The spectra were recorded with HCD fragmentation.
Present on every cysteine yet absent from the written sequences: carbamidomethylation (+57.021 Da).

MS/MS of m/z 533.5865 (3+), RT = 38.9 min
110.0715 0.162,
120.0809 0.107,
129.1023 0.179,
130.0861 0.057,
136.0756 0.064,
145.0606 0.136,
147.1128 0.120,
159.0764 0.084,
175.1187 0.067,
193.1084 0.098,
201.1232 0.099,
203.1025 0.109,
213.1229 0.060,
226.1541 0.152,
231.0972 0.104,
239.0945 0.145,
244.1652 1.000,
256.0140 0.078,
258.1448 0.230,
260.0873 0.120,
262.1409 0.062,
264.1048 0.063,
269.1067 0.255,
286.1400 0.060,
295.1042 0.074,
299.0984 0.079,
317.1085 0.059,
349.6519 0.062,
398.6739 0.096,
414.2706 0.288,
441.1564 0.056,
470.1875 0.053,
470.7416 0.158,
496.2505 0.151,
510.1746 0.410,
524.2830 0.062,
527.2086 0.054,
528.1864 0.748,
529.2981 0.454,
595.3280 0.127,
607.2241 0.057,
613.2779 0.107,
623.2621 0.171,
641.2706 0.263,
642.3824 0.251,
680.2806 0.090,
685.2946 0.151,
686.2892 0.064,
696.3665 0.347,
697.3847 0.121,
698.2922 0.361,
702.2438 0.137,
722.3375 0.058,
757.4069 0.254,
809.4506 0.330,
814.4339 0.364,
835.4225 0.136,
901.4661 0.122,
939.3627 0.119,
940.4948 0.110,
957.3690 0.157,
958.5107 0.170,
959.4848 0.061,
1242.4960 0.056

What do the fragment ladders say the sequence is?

The neutral mass is 1597.738 Da for the 3+ precursor at m/z 533.5865.

y series (read from the C-terminus; start 19.018, water plus a proton):
y1 147.1128: +128.0950 = K
y2 244.1652: +97.0524 = P
y4 414.2706: +170.1054 = a gap consistent with A + V, or G + L/I
y5 529.2981: +115.0275 = D
y6 642.3824: +113.0843 = L/I
y7 757.4069: +115.0245 = D
y8 814.4339: +57.0270 = G
y9 901.4661: +87.0322 = S
Final y -> MH+: 697.28 = residues not identified by this step

b-ion series, N-terminus onward, starting at 1.007 (a proton):
b2 269.1067: +268.0994 = a gap consistent with H + M
b4 441.1564: +172.0497 = a gap consistent with D + G
b5 528.1864: +87.0300 = S
b6 641.2706: +113.0842 = L/I
b7 698.2922: +57.0216 = G
b ion 957.3690: +259.0768 = residues not identified by this step
b ion 1242.4960: +285.1270 = a gap consistent with E + R
Between the last b ion and the whole peptide (MH+ - H2O): 338.24 = residues not identified by this step

From b 1242.4960, y 414.2706 and the neutral mass: 57.01 = G
From b 1242.4960, y 244.1652 and the neutral mass: 113.09 = L/I

Reading, N- to C-terminus: [268.0994 Da][172.0497 Da]SLGSGDLDGLPK (unresolved stretches are given as masses). Read L as L or I.

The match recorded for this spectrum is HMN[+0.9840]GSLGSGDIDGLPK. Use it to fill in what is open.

268.0994: HM, 268.099 by calculation
172.0497: N[+0.9840]G, 172.048 by calculation
Its calculated mass is 1597.741 Da, and the precursor gives 1597.738.

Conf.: 99%
Annotation: Imm-H 110.07; y(1)-H2O 129.10; y(1)-NH3 130.09; int. GS 145.06; y(1) 147.11; int. SL 201.12; y(2)-H2O 226.15; y(2) 244.17; int. GSL 258.14; int. N[+0.9840]GS 260.09; b(2) 269.11; int. GDI 286.14; int. GSGD 317.11; b(7)²⁺ 349.65; y(4) 414.27; b(4) 441.16; b(10)-H2O²⁺ 470.19; y(10)-H2O²⁺ 470.74; b(5)-H2O 510.17; b(5) 528.19; y(5) 529.30; a(6) 613.28; b(6)-H2O 623.26; b(6) 641.27; y(6) 642.38; b(7)-H2O 680.28; b(7) 698.29; y(15)-H2O²⁺ 722.34; y(7) 757.41; y(8) 814.43; y(9) 901.47; b(10)-H2O 939.36; b(10) 957.37; b(13) 1242.50